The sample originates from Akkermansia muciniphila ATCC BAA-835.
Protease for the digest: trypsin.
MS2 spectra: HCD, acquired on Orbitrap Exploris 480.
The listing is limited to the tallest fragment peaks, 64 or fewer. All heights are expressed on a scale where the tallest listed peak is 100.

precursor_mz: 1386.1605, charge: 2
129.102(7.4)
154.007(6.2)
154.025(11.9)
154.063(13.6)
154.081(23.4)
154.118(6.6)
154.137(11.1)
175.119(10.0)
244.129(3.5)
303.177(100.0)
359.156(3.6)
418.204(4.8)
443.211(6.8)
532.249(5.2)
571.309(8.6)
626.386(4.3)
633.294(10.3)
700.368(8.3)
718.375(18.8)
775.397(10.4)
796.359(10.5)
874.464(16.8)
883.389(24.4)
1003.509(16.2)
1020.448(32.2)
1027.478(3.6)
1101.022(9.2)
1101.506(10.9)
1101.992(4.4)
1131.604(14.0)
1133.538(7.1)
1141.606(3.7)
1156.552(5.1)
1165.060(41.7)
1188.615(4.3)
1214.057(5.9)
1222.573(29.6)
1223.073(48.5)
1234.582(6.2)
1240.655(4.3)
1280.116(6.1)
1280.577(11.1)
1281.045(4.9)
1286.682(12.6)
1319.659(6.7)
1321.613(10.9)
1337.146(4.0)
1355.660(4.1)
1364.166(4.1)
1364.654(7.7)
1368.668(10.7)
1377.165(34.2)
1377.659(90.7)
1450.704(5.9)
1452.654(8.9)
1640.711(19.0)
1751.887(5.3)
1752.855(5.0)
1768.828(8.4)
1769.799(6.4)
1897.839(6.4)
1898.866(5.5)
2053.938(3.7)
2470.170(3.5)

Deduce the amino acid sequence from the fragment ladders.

The uncharged mass of the precursor at m/z 1386.1605 (2+) is 2770.306 Da.

y-ion ladder, read starting at the C-terminus, from H2O plus a proton (19.018):
y1 175.119: +156.101 = R
y2 303.177: +128.058 = Q
y3 418.204: +115.027 = D
y4 532.249: +114.045 = N
y5 633.294: +101.045 = T
y6 796.359: +163.065 = Y
y7 883.389: +87.030 = S
y8 1020.448: +137.059 = H
y9 1133.538: +113.090 = L/I
y10 1234.582: +101.044 = T
y11 1321.613: +87.031 = S
y12 1452.654: +131.041 = M
y14 1640.711: +188.057 = a gap that could be G + M
y16 1897.839: +257.128 = a gap that could be A + W, or E + K
y? 2053.938: +156.099 = a gap that could be R, or G + V
Between the last y ion and the whole peptide (MH+): 717.38 = a stretch of undetermined residues

b-ion ladder, read starting at the N-terminus, from a single proton (1.007):
b? 443.211: +442.204 = a stretch of undetermined residues
b? 571.309: +128.098 = K
b? 718.375: +147.066 = F
b? 775.397: +57.022 = G
b? 874.464: +99.067 = V
b? 1003.509: +129.045 = E
b? 1131.604: +128.095 = K
b? 1188.615: +57.011 = G
b? 1319.659: +131.044 = M
b? 1450.704: +131.045 = M
b? 1751.887: +301.183 = a stretch of undetermined residues

These steps get as far as {442.204}KFGVEKGMMSTLHSYTNDQR, leaving the gaps open. Mass does not tell L from I, so L stands for either.

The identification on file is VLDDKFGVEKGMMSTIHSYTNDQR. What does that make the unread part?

The gap of 442.204 is VLDD, calculated 442.206.
Peptide mass: 2770.305 Da (calculated).

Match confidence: secure, 99%
Peak assignments: 175.12 is y1+ | 244.13 is internal DK | 303.18 is y2+ | 359.16 is internal DDK | 418.20 is y3+ | 443.21 is b4+ | 532.25 is y4+ | 571.31 is b5+ | 633.29 is y5+ | 700.37 is b6-H2O+ | 718.38 is b6+ | 775.40 is b7+ | 796.36 is y6+ | 874.46 is b8+ | 883.39 is y7+ | 1003.51 is b9+ | 1020.45 is y8+ | 1027.48 is y18++ | 1101.02 is y19++ | 1131.60 is b10+ | 1133.54 is y9+ | 1156.55 is y20-NH3++ | 1165.06 is y20++ | 1188.62 is b11+ | 1214.06 is y21-NH3++ | 1222.57 is y21++ | 1223.07 is y21++ iso1 | 1234.58 is y10+ | 1319.66 is b12+ | 1321.61 is y11+ | 1377.17 is p-H2O++ | 1377.66 is p-NH3++ | 1450.70 is b13+ | 1452.65 is y12+ | 1640.71 is y14+ | 1751.89 is b16+ | 1768.83 is y15+ | 1897.84 is y16+ | 2053.94 is y18+